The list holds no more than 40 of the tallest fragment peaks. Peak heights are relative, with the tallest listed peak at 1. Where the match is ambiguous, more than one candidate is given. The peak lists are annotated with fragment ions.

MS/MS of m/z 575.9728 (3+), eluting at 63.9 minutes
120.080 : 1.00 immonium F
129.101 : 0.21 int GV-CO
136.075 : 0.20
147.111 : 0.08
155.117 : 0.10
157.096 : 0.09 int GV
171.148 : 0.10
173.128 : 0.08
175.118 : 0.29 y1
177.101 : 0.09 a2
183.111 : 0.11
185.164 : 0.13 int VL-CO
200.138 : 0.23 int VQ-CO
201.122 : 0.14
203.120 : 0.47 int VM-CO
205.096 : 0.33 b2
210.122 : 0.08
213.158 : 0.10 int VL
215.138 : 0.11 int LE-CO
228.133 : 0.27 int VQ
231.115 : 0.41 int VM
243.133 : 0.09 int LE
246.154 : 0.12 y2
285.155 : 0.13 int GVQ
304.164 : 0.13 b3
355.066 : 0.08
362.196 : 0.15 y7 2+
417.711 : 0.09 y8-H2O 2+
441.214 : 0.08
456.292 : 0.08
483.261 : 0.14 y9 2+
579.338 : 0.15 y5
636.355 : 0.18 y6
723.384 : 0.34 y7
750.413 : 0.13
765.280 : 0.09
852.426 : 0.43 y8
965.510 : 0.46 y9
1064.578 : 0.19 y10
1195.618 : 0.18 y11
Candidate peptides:
* FGVQVMVLESGPHVAR: secure
Modified residues: none | Chemical formula: C77H124N22O21S | Calculated monoisotopic mass: 1724.9032 Da | Cleavages seen: 11 of 15 | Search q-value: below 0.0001 | Protein's organism: Nitrospira moscoviensis | Precursor neutral mass: 1724.897 Da

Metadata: The sample originates from Nitrospira moscoviensis. Proteins were digested with trypsin. What were the spectra measured on? Q Exactive.